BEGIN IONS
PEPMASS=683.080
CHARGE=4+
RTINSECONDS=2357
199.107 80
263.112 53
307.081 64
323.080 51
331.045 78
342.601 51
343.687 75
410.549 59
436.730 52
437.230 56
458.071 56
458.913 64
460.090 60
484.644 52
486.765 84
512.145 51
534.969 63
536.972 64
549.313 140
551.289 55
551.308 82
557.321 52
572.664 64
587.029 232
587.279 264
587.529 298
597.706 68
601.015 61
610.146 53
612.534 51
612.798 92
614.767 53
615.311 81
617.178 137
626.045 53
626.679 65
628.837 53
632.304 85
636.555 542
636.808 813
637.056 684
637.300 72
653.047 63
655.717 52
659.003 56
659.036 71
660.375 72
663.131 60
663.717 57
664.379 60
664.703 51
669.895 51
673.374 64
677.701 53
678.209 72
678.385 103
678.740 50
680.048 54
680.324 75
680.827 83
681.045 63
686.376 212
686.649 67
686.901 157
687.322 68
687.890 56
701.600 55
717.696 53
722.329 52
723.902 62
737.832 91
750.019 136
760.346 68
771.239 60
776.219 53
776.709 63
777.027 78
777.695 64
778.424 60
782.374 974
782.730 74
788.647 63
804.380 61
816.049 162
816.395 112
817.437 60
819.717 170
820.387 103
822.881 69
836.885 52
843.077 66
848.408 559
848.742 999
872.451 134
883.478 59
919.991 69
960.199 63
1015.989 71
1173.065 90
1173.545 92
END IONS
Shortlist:
1. SVPTPSMNKESNVEEEVWHFLRN: 90%
Elemental formula: C119H181N33O39S
Theoretical neutral mass: 2728.2915 Da
Cleavages seen: 9 of 22
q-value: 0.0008
From protein: Inorganic pyrophosphatase 2, mitochondrial (Ppa2, Q91VM9)
Precursor neutral mass: 2728.291 Da
Fragment ions: y5++ (343.687), y6++ (436.730), y6++ iso1 (437.230), y4 (549.313), b6-H2O (551.289), y9++ (615.311), y21++++ (636.555), b12++ (636.808), y5 (686.376), y18+++ (750.019), y19+++ (782.374), y20+++ (816.049), y21+++ (848.408), y21+++ iso1 (848.742), y6 (872.451), y19++ (1173.065)

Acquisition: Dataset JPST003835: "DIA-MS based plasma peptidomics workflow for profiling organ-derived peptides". In terms of species, the sample is from Mus musculus. Conditions of this sample: material: kidney; extract: endogenous peptide extract. Digestion: none; peptides measured without protease treatment. Analysis was carried out on timsTOF HT.